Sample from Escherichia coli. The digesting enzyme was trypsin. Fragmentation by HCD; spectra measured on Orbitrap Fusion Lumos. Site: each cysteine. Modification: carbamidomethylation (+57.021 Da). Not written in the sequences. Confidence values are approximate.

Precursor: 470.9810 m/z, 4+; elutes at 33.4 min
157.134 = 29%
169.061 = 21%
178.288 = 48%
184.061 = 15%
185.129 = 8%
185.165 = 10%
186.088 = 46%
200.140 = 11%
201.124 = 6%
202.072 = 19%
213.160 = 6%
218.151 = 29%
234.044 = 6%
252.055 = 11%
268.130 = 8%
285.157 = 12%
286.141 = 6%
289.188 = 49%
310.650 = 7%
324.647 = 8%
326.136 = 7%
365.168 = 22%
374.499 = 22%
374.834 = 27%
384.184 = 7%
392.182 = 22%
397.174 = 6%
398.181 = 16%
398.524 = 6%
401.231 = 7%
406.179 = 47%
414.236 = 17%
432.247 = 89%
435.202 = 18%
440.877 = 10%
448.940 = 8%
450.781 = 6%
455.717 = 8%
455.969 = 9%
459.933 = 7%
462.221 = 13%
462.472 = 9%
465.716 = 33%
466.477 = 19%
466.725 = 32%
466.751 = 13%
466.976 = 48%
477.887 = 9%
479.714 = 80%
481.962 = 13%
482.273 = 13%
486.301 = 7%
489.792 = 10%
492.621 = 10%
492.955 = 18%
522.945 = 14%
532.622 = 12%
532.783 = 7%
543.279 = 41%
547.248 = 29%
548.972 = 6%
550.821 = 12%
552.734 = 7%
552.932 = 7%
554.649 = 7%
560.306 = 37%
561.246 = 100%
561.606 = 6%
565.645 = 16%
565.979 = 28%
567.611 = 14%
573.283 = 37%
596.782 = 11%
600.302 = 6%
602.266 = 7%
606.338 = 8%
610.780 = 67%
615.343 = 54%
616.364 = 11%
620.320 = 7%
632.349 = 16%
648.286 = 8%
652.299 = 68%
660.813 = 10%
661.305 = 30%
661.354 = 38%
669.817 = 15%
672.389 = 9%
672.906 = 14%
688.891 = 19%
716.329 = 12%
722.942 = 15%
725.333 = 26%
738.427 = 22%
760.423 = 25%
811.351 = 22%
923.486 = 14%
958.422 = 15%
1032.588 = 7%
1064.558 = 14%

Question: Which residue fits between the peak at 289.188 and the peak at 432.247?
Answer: Observed difference: 143.059. Matching residue: glutamate (E) with methylation. Residue mass: 143.058.

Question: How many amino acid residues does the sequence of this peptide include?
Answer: Its length is 17 residues.

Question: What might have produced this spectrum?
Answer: YGAHGTSHFYVTQE(me)AAK, probable

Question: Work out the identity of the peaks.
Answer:
- y2, 218.151
- y3, 289.188
- y4, 432.247
- y5, 560.306
- y6, 661.354
- y7, 760.423
- y8, 923.486
- y16+++, 573.283
- b8, 811.351
- b8++, 406.179
- b9, 958.422
- b9++, 479.714
- b10++, 561.246
- b10+++, 374.499
- b11++, 610.780
- b12++, 661.305
- b13++, 725.333
- y2-H2O, 200.140
- y2-NH3, 201.124
- y4-H2O, 414.236
- y5-NH3, 543.279
- b8-H2O++, 397.174
- b12-H2O++, 652.299
- b13-H2O++, 716.329
- parent-H2O++++, 466.477
- parent-NH3++++, 466.725
- internal E(me)AA-H2O, 268.130
- internal E(me)AA, 286.141
- b10+++ iso1, 374.834
- parent-NH3++++ iso1, 466.976

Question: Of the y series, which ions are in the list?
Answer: y2, y3, y4, y5, y6, y7, y8 and y16.

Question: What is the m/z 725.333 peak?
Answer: m/z 725.333: b13++, the first 13 residues (YGAHGTSHFYVTQ), charge 2+.

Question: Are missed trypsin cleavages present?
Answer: Missed sites: 0.

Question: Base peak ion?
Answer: The peak at m/z 561.246 is assigned to b10++, which represents the first 10 residues (YGAHGTSHFY), charge 2+.